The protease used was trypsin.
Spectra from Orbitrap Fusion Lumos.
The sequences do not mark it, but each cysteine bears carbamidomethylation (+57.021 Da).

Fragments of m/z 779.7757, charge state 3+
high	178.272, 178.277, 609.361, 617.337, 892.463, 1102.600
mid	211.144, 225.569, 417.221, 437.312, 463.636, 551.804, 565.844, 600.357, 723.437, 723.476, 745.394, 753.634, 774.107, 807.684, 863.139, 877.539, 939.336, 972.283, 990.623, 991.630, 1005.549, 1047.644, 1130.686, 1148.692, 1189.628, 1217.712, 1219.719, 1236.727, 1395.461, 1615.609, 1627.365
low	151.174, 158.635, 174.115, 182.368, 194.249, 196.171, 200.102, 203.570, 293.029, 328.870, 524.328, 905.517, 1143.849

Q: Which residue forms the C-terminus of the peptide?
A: Arginine, symbol R.

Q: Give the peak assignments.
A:
- y9, 1102.60
- y5, 617.34
- y7, 892.46
- b8, 877.54
- y6, 745.39
- y9++, 551.80
- b12-H2O, 1217.71
- b4, 437.31
- b2, 211.14
- prec-NH3+++, 774.11
- y3, 417.22
- y10, 1189.63
- b9, 990.62
- b11-H2O, 1130.69
- b10, 1047.64
- y8, 1005.55
- b11, 1148.69

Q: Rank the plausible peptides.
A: IPIIPTELIGTSPLFQSIQNR, probability 99%

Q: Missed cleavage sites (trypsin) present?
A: No missed cleavages.

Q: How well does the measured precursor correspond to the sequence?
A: Calculation gives m/z 779.7774, hence an error of -2.2 ppm.